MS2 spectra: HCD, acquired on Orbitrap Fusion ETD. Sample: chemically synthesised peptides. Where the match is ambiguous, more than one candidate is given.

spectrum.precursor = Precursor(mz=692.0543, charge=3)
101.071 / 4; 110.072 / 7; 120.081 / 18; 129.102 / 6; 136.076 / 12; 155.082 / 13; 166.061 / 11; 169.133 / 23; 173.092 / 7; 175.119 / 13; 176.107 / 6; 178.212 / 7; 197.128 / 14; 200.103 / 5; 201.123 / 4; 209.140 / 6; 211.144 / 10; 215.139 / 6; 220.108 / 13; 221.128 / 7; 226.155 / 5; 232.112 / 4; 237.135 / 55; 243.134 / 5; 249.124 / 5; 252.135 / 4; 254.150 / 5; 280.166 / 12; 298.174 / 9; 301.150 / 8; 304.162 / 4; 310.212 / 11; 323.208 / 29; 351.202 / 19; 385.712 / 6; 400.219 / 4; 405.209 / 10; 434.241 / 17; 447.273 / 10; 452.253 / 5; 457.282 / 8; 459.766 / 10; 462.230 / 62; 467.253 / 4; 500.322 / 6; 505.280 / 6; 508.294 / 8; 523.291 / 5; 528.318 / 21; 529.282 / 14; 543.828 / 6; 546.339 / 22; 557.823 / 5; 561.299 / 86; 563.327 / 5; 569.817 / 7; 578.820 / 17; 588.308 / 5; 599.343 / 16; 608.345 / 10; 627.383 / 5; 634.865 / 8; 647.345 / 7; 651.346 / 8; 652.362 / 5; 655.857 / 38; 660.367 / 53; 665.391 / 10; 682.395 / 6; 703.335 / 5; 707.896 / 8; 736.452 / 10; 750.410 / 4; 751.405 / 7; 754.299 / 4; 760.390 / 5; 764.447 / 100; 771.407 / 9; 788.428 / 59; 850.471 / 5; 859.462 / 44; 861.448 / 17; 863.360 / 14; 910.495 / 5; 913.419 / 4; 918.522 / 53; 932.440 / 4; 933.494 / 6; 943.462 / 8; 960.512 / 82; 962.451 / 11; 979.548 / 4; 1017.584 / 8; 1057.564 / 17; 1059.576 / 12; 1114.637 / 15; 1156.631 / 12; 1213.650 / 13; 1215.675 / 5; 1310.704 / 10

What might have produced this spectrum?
{"HPLVFAPGVPVTAQVVGTER": "confident, 99%"}

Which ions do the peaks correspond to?
y5 (561.299), y9 (960.512), y4 (462.230), y7 (788.428), b9 (918.522), y6 (660.367), y8 (859.462), int VP-CO (169.133), int PLVFA (528.318), int PGVP (351.202), immonium F (120.081), y11^2+ (578.820), b12-H2O^2+ (599.343), b11 (1114.637), int VP (197.128), int PG (155.082), y1 (175.119), y11 (1156.631), y10 (1059.576), int PVT-H2O (280.166), int PLV (310.212), b4 (447.273), b9^2+ (459.766), b12^2+ (608.345), int PL (211.144), y3 (405.209), y7-NH3 (771.407), int PVT (298.174), b10^2+ (508.294), int PLVF (457.282), b14^2+ (707.896), b13-H2O^2+ (634.865), int TAQ (301.150), immonium H (110.072), int TA (173.092), y11-H2O^2+ (569.817), y7-H2O^2+ (385.712), b11^2+ (557.823), int PGV (254.150), int AQ (200.103), immonium Q (101.071), y2 (304.162), int VT (201.123), int VTAQ (400.219)

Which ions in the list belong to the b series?
b4, b9, b10, b11, b12 and b14.

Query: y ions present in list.
y1, y2, y3, y4, y5, y6, y7, y8, y9, y10 and y11.

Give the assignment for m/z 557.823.
The ion observed at m/z 557.823 is b11^2+. It represents the first 11 residues (HPLVFAPGVPV), charge 2+.

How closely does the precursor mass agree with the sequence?
Calculation gives m/z 692.0530, hence an error of +1.9 ppm.